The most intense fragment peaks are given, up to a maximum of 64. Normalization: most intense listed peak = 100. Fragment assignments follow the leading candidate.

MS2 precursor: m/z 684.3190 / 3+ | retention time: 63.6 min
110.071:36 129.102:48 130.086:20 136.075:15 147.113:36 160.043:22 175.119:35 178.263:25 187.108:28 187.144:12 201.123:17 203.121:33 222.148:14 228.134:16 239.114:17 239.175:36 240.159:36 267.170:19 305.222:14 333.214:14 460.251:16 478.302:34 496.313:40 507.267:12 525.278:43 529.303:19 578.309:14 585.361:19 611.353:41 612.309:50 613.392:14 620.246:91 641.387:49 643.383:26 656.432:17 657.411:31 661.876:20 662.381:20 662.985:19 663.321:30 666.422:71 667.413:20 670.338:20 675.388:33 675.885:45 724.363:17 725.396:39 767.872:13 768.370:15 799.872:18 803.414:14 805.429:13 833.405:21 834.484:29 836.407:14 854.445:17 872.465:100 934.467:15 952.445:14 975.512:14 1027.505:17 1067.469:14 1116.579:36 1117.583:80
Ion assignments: imm H at 110.071; y1-H2O at 129.102; y1-NH3 at 130.086; y1 at 147.113; a2 at 187.108; y3 at 333.214; p-CH4SO(3+) at 662.985; p-CH4SO(3+) iso1 at 663.321; b7 at 724.363; y14-CH4SO(2+) at 767.872; y14-CH4SO(2+) iso1 at 768.370; y14(2+) at 799.872; y8 at 952.445; y9 at 1067.469
Candidate sequences:
  DVTHTLGM[Oxidation]LDDNKM[Oxidation]DSVK	very likely
Calculated mass: 2049.9347 Da; Precursor error: +0.2 ppm; Backbone bonds with an ion: 6 of 17; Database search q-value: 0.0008; Taxon: Saccharomyces cerevisiae; Neutral mass: 2049.935 Da; Residues whose order the peaks leave open: D1-H4, T5-G7, M8-L9, D11-D15, S16-V17

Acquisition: The sample material stems from Saccharomyces cerevisiae. Experimental condition: material: recombinant full-length Sgo1 with condensin holo-complex; treatment: BS3 crosslinking; extract: gel band, GluC then trypsin digest. Peptides were generated by digestion with trypsin. What were the spectra measured on? Orbitrap Fusion Lumos.